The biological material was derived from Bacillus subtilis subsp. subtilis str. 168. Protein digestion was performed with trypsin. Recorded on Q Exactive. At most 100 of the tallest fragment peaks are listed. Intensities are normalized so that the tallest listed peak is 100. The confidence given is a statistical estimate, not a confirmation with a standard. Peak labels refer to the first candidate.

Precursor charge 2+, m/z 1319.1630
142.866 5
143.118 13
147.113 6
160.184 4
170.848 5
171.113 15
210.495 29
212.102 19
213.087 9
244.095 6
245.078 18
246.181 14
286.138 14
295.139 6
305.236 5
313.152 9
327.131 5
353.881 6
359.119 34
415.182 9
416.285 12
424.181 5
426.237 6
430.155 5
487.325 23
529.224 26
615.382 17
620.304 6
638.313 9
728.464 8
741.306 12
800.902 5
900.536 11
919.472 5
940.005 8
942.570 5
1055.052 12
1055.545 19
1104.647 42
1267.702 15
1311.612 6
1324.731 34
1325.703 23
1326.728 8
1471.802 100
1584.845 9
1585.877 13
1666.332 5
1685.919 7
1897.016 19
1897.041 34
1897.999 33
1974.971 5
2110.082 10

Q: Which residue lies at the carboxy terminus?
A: Lysine, K.

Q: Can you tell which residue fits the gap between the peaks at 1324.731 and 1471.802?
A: With a residue mass of 147.068, phenylalanine (F) matches the gap of 147.071.

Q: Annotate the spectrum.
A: 1471.802 (y14), 1104.647 (y11), 1324.731 (y13), 359.119 (int. DEN), 529.224 (b5), 487.325 (y5), 212.102 (int. NP), 1897.016 (y18), 1055.545 (y20^2+i), 245.078 (int. DE), 615.382 (y6), 171.113 (b2), 1267.702 (y12), 246.181 (y2), 286.138 (b3), 143.118 (a2), 1055.052 (y20^2), 416.285 (y4), 741.306 (b7), 900.536 (y9), 213.087 (int. PD), 638.313 (int. PDPNTI), 313.152 (int. PNT), 415.182 (b4), 940.005 (y18-H2O^2), 728.464 (y7), 1685.919 (y16), 244.095 (int. EN), 295.139 (int. PNT-H2O), 426.237 (int. PNTI), 147.113 (y1), 424.181 (int. NPDP), 327.131 (int. NPD)

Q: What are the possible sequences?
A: AVDENPDPNTIFGYGFTALQAGLVK
Confidence: 99%

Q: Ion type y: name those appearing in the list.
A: y1, y2, y4, y5, y6, y7, y9, y11, y12, y13, y14, y16, y18 and y20.

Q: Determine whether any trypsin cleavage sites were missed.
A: None.